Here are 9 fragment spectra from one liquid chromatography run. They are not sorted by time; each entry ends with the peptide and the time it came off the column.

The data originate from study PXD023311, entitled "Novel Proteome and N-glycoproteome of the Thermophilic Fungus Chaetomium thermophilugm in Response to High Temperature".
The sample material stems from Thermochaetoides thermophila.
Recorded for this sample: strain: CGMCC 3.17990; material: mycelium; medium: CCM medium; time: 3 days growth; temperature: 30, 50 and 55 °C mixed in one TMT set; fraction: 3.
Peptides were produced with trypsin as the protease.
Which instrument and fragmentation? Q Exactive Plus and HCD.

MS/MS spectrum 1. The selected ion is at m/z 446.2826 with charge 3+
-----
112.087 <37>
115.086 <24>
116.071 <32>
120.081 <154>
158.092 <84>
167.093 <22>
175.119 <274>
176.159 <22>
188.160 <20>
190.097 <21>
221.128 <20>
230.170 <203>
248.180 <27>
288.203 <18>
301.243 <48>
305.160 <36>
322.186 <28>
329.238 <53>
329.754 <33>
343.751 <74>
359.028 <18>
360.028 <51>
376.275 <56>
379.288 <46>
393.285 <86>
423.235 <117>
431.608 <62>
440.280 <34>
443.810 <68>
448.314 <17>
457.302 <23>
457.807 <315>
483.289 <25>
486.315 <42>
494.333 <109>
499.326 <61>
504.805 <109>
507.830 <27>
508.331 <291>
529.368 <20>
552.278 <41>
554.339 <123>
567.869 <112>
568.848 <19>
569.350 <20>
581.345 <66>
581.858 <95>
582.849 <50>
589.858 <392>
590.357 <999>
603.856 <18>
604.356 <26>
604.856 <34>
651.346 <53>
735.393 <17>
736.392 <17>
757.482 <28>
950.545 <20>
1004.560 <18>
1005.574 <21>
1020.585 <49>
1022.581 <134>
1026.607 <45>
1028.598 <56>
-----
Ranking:
1. (tmt)-VK(tmt)VETFR (prob. 99%)
Marked peaks: imm R-NH3 at 112.09 | imm F at 120.08 | y_1-NH3 at 158.09 | y_1 at 175.12 | cleaved tag at 230.17 | a_1 at 301.24 | y_2-NH3 at 305.16 | y_2 at 322.19 | b_1 at 329.24 | b_2++ at 343.75 | b_3++ at 393.29 | y_3 at 423.24 | p-H2O+++ at 440.28 | b_4++ at 457.81 | b_5-H2O++ at 499.33 | y_6++ at 504.81 | b_5++ at 508.33 | y_4 at 552.28 | y_5 at 651.35
Eluted at 14.5 min

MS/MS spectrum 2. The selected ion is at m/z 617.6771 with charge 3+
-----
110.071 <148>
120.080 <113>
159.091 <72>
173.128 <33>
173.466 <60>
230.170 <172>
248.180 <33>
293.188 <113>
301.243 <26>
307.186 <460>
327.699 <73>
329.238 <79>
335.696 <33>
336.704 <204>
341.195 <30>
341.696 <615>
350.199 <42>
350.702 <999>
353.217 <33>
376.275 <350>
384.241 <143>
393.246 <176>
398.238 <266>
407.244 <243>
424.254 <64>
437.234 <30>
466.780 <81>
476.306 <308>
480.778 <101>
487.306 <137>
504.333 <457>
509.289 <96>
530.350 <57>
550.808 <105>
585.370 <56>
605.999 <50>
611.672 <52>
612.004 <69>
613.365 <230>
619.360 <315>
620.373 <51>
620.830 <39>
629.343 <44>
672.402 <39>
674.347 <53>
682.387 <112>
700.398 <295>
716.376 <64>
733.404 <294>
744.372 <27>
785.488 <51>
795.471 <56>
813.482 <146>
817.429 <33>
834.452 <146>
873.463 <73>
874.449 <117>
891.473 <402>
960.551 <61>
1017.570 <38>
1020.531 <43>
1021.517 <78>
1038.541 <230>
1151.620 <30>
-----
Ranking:
1. (tmt)-VFHSLFGTNDQK(tmt) (prob. 99%)
Marked peaks: imm H at 110.07 | imm F at 120.08 | cleaved tag at 230.17 | a_1 at 301.24 | b_3++ at 307.19 | b_1 at 329.24 | b_4-H2O++ at 341.70 | b_4++ at 350.70 | y_1 at 376.28 | b_5-H2O++ at 398.24 | b_5++ at 407.24 | y_6-H2O++ at 437.23 | b_2 at 476.31 | b_6++ at 480.78 | y_2-NH3 at 487.31 | y_2 at 504.33 | b_7++ at 509.29 | b_8-H2O++ at 550.81 | a_3 at 585.37 | p-H2O+++ at 611.67 | p-NH3+++ at 612.00 | b_3 at 613.37 | y_3 at 619.36 | a_4 at 672.40 | b_10++ at 674.35 | b_4-H2O at 682.39 | b_4 at 700.40 | y_4-NH3 at 716.38 | y_4 at 733.40 | a_5 at 785.49 | b_5-H2O at 795.47 | b_5 at 813.48 | y_5-NH3 at 817.43 | y_5 at 834.45 | y_6-H2O at 873.46 | y_6-NH3 at 874.45 | y_6 at 891.47 | b_6 at 960.55 | b_7 at 1017.57 | y_7-H2O at 1020.53 | y_7-NH3 at 1021.52 | y_7 at 1038.54 | y_8 at 1151.62
Eluted at 23.8 min

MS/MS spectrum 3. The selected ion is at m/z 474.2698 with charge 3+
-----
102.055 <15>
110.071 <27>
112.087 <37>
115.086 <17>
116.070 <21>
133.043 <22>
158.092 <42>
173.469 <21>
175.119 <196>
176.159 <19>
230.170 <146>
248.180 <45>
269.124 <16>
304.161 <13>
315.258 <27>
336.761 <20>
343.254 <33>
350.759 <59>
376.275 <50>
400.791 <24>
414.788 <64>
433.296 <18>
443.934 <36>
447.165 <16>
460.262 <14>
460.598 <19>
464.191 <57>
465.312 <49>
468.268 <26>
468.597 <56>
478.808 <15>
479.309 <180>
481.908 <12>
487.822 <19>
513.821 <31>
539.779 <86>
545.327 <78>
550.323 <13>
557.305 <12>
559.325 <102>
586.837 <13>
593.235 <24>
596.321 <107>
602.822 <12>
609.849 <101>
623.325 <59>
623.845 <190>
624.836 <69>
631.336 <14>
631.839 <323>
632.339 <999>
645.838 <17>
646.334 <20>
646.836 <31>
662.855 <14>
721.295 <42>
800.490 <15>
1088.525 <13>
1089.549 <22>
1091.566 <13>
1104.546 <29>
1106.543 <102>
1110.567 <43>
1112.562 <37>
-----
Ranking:
1. (tmt)-LK(tmt)QEC(cam)ER (prob. 99%)
Marked peaks: imm E at 102.06 | imm R-NH3 at 112.09 | imm C(cam) at 133.04 | y_1-NH3 at 158.09 | y_1 at 175.12 | cleaved tag at 230.17 | y_2 at 304.16 | a_1 at 315.26 | b_1 at 343.25 | b_2++ at 350.76 | b_3++ at 414.79 | y_3-NH3 at 447.17 | y_3 at 464.19 | p-H2O+++ at 468.27 | p-NH3+++ at 468.60 | b_4++ at 479.31 | y_6++ at 539.78 | b_5-H2O++ at 550.32 | b_5++ at 559.33 | y_4 at 593.24 | b_6++ at 623.85 | y_5 at 721.30
Eluted at 8.9 min

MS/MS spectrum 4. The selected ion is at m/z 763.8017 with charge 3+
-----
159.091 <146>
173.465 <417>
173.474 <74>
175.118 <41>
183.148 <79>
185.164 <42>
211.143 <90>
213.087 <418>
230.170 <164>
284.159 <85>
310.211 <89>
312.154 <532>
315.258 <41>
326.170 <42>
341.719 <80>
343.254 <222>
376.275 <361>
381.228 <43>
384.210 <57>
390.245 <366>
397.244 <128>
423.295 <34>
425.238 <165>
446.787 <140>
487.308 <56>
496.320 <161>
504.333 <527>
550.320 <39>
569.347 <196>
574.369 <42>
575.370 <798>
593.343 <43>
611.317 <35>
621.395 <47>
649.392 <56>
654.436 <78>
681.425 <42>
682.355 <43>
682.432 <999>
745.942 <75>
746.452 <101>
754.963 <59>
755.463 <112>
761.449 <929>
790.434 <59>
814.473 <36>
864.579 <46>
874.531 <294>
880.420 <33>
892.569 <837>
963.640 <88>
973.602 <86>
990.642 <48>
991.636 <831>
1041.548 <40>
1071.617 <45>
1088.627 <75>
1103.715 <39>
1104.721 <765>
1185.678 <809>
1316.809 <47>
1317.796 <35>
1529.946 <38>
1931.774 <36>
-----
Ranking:
1. (tmt)-IPELPLVIPDVIWAQK(tmt) (prob. 99%)
Marked peaks: imm W at 159.09 | LP-CO internal at 183.15 | LP internal at 211.14 | PD internal at 213.09 | cleaved tag at 230.17 | PLV internal at 310.21 | PDV internal at 312.15 | a_1 at 315.26 | IPD internal at 326.17 | b_1 at 343.25 | y_1 at 376.28 | y_4++ at 381.23 | LPLV internal at 423.30 | VIPD internal at 425.24 | y_6++ at 487.31 | y_2 at 504.33 | PELPL internal at 550.32 | b_3 at 569.35 | y_3 at 575.37 | y_8++ at 593.34 | PDVIW internal at 611.32 | PELPLV internal at 649.39 | a_4 at 654.44 | PDVIWA internal at 682.36 | b_4 at 682.43 | y_4 at 761.45 | a_6 at 864.58 | y_5 at 874.53 | b_6 at 892.57 | a_7 at 963.64 | y_6 at 973.60 | b_7 at 991.64 | y_7 at 1088.63 | b_8 at 1104.72 | y_8 at 1185.68 | b_10 at 1316.81
Eluted at 36.8 min

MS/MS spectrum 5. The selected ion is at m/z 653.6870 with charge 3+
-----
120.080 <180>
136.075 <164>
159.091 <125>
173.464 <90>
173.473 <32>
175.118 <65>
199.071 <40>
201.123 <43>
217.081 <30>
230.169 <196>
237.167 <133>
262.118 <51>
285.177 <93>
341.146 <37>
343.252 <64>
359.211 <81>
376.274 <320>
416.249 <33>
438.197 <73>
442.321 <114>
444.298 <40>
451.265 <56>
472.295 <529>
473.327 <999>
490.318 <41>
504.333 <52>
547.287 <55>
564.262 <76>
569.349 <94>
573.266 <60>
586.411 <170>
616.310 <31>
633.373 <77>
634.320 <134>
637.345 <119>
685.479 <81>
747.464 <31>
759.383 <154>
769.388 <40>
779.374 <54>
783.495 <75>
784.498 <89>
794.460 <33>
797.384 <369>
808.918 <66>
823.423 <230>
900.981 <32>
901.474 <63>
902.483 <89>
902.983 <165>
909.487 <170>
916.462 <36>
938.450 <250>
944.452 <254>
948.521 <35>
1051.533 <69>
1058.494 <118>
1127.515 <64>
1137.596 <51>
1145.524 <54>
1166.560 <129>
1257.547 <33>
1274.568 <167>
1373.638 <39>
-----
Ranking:
1. (tmt)-WMSYFNSEVLPK(tmt) (prob. 99%)
Marked peaks: imm F at 120.08 | imm Y at 136.08 | imm W at 159.09 | SE-H2O internal at 199.07 | SE internal at 217.08 | cleaved tag at 230.17 | y_2++ at 237.17 | FN internal at 262.12 | y_1 at 376.27 | b_1 at 416.25 | y_2 at 473.33 | b_2 at 547.29 | y_3 at 586.41 | b_3-H2O at 616.31 | b_3 at 634.32 | y_4 at 685.48 | a_4 at 769.39 | b_4-H2O at 779.37 | b_4 at 797.38 | a_5 at 916.46 | b_5 at 944.45 | b_6 at 1058.49 | b_7-H2O at 1127.52 | b_7 at 1145.52 | b_8-NH3 at 1257.55 | b_8 at 1274.57 | b_9 at 1373.64
Eluted at 33.4 min

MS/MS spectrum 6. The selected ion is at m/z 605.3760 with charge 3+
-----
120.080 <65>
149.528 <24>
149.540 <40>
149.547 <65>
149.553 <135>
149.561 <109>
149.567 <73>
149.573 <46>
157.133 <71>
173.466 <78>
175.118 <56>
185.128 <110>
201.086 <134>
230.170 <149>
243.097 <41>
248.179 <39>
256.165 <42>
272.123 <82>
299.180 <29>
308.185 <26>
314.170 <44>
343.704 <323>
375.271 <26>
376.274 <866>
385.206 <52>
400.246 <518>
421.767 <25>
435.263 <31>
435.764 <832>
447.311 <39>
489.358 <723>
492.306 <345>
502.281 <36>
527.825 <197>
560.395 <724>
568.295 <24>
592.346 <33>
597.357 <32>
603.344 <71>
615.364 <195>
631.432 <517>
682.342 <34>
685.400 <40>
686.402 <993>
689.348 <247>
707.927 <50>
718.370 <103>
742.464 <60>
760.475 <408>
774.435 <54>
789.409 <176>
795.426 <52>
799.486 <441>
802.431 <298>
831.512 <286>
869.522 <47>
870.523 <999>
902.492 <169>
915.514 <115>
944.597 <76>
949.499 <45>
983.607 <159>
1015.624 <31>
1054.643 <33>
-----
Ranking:
1. (tmt)-NASLAIALAEAALK(tmt) (prob. 99%)
Marked peaks: LA-CO internal at 157.13 | LA internal at 185.13 | AE internal at 201.09 | cleaved tag at 230.17 | AIA internal at 256.17 | AEA internal at 272.12 | LAE internal at 314.17 | y_1 at 376.27 | ALAE internal at 385.21 | y_2 at 489.36 | b_3 at 502.28 | y_3 at 560.40 | b_4-H2O at 597.36 | b_4 at 615.36 | y_4 at 631.43 | b_5 at 686.40 | y_5-H2O at 742.46 | y_5 at 760.48 | b_6 at 799.49 | y_6 at 831.51 | b_7 at 870.52 | y_7 at 944.60 | b_8 at 983.61 | y_8 at 1015.62 | b_9 at 1054.64
Likely interfering peptide: (tmt)-AEMAGLILADSLIDR (3+), giving y_1 at 175.12 | y_5 at 603.34 | b_5 at 689.35 | y_6 at 718.37 | y_7 at 789.41 | b_6 at 802.43 | y_8 at 902.49 | b_7 at 915.51
Eluted at 35.0 min

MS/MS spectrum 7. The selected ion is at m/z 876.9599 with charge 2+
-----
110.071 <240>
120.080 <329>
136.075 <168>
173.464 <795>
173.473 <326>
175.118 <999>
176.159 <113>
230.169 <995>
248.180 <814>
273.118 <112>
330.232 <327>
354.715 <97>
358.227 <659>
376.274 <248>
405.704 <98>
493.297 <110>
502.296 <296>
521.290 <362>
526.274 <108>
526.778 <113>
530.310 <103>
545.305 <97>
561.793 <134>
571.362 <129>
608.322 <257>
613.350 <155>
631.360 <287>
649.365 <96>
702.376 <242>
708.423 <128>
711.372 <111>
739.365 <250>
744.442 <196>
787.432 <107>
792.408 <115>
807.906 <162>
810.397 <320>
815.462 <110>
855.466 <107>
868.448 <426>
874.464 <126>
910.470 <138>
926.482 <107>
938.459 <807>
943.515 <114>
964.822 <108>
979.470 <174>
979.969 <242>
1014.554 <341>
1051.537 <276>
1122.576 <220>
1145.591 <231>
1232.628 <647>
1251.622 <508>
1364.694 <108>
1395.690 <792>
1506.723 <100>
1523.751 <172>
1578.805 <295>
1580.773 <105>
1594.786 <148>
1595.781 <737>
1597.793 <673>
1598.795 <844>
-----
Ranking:
1. (tmt)-QYSMAQIAELVDR (prob. 99%)
Marked peaks: imm Y at 136.08 | y_1 at 175.12 | cleaved tag at 230.17 | y_2-NH3 at 273.12 | a_1 at 330.23 | b_1 at 358.23 | a_2 at 493.30 | y_4 at 502.30 | b_2 at 521.29 | b_3 at 608.32 | y_6 at 702.38 | a_4 at 711.37 | b_4 at 739.37 | b_5 at 810.40 | y_7 at 815.46 | p-NH3++ at 868.45 | y_8-NH3 at 926.48 | b_6 at 938.46 | y_8 at 943.52 | y_9 at 1014.55 | b_7 at 1051.54 | b_8 at 1122.58 | y_10 at 1145.59 | y_11 at 1232.63 | b_9 at 1251.62 | b_10 at 1364.69 | y_12 at 1395.69 | b_12 at 1578.81
Eluted at 31.6 min

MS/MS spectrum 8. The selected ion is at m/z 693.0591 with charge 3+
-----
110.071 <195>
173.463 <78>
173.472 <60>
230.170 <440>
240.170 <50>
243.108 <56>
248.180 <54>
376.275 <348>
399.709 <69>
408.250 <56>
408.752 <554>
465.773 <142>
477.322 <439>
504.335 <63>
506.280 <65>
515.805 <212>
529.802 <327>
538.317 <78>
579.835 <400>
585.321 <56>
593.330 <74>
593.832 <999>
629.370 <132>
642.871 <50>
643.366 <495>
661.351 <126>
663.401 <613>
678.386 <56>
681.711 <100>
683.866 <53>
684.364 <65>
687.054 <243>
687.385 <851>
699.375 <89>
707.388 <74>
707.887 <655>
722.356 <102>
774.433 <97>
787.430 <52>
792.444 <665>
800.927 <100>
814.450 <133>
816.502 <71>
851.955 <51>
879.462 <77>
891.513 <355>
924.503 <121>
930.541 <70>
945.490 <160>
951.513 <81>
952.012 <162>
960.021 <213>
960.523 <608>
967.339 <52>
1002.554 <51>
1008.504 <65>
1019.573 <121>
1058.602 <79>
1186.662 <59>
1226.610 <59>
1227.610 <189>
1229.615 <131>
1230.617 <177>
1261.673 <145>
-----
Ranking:
1. (tmt)-NK(tmt)DNQQVEWTK(tmt) (prob. 99%)
Marked peaks: cleaved tag at 230.17 | NQ internal at 243.11 | y_1 at 376.28 | b_3++ at 408.75 | b_4++ at 465.77 | y_2 at 477.32 | b_5++ at 529.80 | b_6-NH3++ at 585.32 | b_6++ at 593.83 | b_7++ at 643.37 | y_3 at 663.40 | p-H2O+++ at 687.05 | p-NH3+++ at 687.39 | b_8-NH3++ at 699.38 | b_8++ at 707.89 | y_4-H2O at 774.43 | y_4 at 792.44 | b_9++ at 800.93 | b_3 at 816.50 | y_5 at 891.51 | b_4 at 930.54 | y_6-NH3 at 1002.55 | y_6 at 1019.57 | b_5 at 1058.60 | b_6 at 1186.66 | y_8 at 1261.67
Eluted at 15.1 min

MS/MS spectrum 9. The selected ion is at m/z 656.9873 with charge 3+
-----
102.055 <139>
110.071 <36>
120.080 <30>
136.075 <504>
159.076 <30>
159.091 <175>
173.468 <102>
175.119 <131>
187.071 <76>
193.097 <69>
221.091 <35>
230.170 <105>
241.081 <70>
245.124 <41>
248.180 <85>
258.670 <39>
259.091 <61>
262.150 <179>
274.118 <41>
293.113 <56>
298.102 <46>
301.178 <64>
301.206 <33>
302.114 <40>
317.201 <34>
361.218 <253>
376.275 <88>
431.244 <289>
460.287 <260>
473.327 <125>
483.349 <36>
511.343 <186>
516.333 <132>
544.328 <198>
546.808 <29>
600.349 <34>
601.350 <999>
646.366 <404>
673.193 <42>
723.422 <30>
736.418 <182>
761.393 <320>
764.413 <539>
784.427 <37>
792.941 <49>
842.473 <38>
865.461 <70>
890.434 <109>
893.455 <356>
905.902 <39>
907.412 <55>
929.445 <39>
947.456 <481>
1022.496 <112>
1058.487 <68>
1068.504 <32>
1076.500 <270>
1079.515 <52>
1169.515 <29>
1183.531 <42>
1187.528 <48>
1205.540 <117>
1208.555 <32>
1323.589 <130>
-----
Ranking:
1. (tmt)-SNIGYEEGEDWVVSR (prob. 99%)
Marked peaks: imm E at 102.06 | imm Y at 136.08 | EG-CO internal at 159.08 | imm W at 159.09 | y_1 at 175.12 | EG internal at 187.07 | GY-CO internal at 193.10 | GY internal at 221.09 | cleaved tag at 230.17 | EE-H2O internal at 241.08 | y_2-NH3 at 245.12 | EE internal at 259.09 | y_2 at 262.15 | DW-CO internal at 274.12 | YE internal at 293.11 | DW internal at 302.11 | b_1 at 317.20 | y_3 at 361.22 | b_2 at 431.24 | y_4 at 460.29 | a_3 at 516.33 | b_3 at 544.33 | b_4 at 601.35 | y_5 at 646.37 | a_5 at 736.42 | y_6 at 761.39 | b_5 at 764.41 | a_6 at 865.46 | y_7 at 890.43 | b_6 at 893.46 | y_8-H2O at 929.45 | y_8 at 947.46 | b_7 at 1022.50 | y_9-H2O at 1058.49 | y_9 at 1076.50 | b_8 at 1079.52 | y_10-H2O at 1187.53 | y_10 at 1205.54 | b_9 at 1208.56 | b_10 at 1323.59
Eluted at 23.6 min